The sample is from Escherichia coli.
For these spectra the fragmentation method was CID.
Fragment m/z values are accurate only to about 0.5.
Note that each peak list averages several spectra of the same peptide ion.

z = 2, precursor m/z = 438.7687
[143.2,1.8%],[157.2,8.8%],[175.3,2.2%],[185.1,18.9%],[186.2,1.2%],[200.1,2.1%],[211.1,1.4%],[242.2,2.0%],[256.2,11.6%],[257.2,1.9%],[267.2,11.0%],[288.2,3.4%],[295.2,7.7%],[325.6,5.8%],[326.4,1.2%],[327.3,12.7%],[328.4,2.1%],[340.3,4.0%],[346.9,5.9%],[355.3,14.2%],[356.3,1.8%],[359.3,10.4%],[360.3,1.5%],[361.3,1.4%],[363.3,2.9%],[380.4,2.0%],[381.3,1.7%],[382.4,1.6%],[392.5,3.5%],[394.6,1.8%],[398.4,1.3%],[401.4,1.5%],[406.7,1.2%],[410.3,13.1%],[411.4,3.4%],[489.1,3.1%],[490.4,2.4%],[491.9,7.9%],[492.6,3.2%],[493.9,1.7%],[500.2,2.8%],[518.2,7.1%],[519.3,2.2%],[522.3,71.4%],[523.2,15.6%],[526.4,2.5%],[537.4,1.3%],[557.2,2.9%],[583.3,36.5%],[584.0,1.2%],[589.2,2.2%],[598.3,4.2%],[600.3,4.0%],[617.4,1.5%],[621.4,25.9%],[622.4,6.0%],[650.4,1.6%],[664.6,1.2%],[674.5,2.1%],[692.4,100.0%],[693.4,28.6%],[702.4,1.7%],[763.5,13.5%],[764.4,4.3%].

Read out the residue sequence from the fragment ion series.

At charge 2+, a precursor m/z of 438.7687 gives a neutral mass of 875.523 Da.

y ladder from the C-terminus, baseline water + proton = 19.018:
y2 288.2: +269.2 = a gap that may be L/I + R (this step gives no order)
y3 359.3: +71.1 = A
y4 522.3: +163.0 = Y
y5 621.4: +99.1 = V
y6 692.4: +71.0 = A
y7 763.5: +71.1 = A
From the last y ion to the intact peptide (MH+): 113.0 = L/I

From a start of one proton (1.007), the b ions read from the N-terminal end:
b2 185.1: +184.1 = a gap that may be A + L/I, or P + S (this step gives no order)
b3 256.2: +71.1 = A
b4 355.3: +99.1 = V
b5 518.2: +162.9 = Y
What remains between the final b ion and the whole peptide (MH+, less water)? 340.3 = a gap of unknown composition

What the steps support is LAAVYA(269.2 Da); they leave the rest open. Mass does not tell L from I, so L stands for either.

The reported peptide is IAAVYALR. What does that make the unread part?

LR weighs 269.185, for the gap of 269.2.
Total: 875.523 Da calculated, 875.523 Da from the precursor.

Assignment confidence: 0.99
Fragment matches: a2 157.2, b2 185.1, b3 256.2, y2 288.2, a4 327.3, y6^2 346.9, b4 355.3, b4 isotope 356.3, y3 359.3, y3 isotope 360.3, b5 518.2, b5 isotope 519.3, y4 522.3, y4 isotope 523.2, y5 621.4, y5 isotope 622.4, y6 692.4, y6 isotope 693.4, y7 763.5, y7 isotope 764.4